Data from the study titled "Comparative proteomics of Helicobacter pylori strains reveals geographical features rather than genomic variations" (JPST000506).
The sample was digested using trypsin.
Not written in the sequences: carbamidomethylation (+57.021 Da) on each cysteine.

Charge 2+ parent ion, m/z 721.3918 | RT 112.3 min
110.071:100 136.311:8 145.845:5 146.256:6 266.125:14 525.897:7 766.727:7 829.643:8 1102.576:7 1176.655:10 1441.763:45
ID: HQTLSVVGTDTKR
Posterior probability: 60%
Runners-up: n/a
Neutral mass: 1440.769 Da
Identified fragments:
110.071  immonium H
266.125  b2+
1176.655  y11+